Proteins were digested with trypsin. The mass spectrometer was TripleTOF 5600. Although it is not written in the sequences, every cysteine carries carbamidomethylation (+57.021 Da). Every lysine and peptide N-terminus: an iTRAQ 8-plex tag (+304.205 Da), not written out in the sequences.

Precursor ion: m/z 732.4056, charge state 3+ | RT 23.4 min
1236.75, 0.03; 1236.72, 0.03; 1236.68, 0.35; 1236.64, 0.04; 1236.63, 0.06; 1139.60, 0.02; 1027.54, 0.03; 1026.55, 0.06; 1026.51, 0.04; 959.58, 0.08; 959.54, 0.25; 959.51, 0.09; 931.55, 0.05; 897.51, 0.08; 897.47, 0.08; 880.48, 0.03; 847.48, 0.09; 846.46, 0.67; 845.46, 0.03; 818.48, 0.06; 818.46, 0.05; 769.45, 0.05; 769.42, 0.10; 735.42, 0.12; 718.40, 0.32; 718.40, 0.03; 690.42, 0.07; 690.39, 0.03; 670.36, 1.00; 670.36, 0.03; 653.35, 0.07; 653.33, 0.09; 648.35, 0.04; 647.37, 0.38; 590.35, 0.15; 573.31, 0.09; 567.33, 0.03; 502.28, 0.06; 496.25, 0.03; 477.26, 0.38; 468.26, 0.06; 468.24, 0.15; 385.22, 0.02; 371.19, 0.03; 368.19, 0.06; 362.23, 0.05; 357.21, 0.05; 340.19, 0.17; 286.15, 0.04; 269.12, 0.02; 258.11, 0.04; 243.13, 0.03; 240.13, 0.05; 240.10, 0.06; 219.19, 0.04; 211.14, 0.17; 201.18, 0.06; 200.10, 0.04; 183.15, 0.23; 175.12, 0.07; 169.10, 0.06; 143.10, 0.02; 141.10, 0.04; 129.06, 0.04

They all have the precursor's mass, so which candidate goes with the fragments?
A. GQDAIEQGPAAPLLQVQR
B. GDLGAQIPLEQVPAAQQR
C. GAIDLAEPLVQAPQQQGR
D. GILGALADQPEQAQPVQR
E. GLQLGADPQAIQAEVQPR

It's B: GDLGAQIPLEQVPAAQQR.

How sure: 99%
Annotated peaks: y6 at 670.36 | b6 at 846.46 | b2 at 477.26 | b4 at 647.37 | y11 at 1236.68 | b5 at 718.40 | b7 at 959.54 | int. IP-CO at 183.15 | int. PLE at 340.19 | int. IP at 211.14 | b3 at 590.35 | int. PLEQ at 468.24 | y7 at 769.42 | y6-NH3 at 653.33 | y5 at 573.31 | y8 at 897.47 | y1 at 175.12 | y9 at 1026.55 | int. EQ-H2O at 240.10 | int. PA at 169.10 | y4 at 502.28 | int. PAAQ at 368.19 | a7 at 931.55 | int. PAA at 240.13 | b1 at 362.23 | int. EQ at 258.11 | int. GA at 129.06 | int. AQ at 200.10 | y2-NH3 at 286.15 | int. PAAQQ at 496.25 | int. LEQ at 371.19 | int. LE at 243.13 | y8-NH3 at 880.48 | y7²⁺ at 385.22 | y10 at 1139.60